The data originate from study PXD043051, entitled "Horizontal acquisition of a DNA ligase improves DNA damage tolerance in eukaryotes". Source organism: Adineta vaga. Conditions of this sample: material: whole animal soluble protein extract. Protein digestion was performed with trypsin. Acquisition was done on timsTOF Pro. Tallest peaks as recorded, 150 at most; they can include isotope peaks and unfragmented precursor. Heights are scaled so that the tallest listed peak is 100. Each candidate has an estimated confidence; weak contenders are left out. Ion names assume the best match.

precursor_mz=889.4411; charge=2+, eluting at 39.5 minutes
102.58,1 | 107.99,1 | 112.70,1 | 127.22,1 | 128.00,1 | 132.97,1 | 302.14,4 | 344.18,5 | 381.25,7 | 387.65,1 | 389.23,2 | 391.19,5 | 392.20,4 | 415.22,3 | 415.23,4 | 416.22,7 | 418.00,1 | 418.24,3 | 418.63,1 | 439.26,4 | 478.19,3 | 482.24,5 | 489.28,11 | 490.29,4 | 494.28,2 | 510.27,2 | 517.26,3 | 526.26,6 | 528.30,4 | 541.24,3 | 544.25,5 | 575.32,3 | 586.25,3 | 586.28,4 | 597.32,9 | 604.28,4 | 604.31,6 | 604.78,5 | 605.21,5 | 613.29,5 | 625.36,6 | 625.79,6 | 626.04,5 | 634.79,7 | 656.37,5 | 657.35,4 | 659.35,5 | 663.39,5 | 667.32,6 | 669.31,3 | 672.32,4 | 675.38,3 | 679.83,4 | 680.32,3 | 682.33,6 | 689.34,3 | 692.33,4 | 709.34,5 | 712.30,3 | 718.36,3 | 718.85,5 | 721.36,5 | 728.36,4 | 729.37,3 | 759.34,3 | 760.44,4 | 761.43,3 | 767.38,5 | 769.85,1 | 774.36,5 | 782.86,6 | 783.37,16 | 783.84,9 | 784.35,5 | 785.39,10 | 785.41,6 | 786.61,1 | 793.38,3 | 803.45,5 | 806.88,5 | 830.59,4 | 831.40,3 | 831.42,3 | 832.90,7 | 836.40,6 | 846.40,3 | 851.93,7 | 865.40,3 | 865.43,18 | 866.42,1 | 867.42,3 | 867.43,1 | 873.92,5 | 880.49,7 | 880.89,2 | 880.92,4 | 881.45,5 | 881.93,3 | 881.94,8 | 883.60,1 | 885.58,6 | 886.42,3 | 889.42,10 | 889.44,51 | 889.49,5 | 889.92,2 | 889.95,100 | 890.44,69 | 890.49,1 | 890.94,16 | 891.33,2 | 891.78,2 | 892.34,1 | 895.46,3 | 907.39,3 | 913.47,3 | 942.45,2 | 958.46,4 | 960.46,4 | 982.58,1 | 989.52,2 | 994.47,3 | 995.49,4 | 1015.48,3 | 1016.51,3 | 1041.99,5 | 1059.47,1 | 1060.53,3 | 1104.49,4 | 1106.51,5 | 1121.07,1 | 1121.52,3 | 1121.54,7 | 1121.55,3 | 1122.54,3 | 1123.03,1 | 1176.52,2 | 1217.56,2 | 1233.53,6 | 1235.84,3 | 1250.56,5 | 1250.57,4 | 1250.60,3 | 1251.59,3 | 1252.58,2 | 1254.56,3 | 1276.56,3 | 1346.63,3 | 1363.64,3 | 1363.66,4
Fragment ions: 418.24: y3 +KDR, 489.28: y4 +A, 604.31: y5 +D, 718.36: y6 +N, 865.43: y7 +F, 1121.54: y9 +QQ, 1250.57: y10 +E, 625.79: y10++, 1363.66: y11 +I, 682.33: y11++, 832.90: y14++ +TEA, 344.18: b3 +LTE, 415.22: b4 +A, 528.30: b5 +I, 657.35: b6 +E, 785.41: b7 +Q, 913.47: b8 +Q, 1060.53: b9 +F, 1104.49: y9-NH3, 1233.53: y10-NH3, 1346.63: y11-NH3, 709.34: y12-NH3++, 895.46: b8-H2O, 793.38: b14-H2O++, 880.92: prec-NH3++, 889.44: prec++, 302.14: int TEA, 490.29: y4 13C, 889.95: prec++ 13C, 1122.54: y9 13C
Leading candidate: LTEAIEQQFNDAKDR
ID confidence: near certain
Calculated monoisotopic mass: 1776.8642 Da
Precursor mass error: +1.9 ppm
Bonds covered: 11 of 14
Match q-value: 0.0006
Stretches of unproven order: T2-E3, K13-R15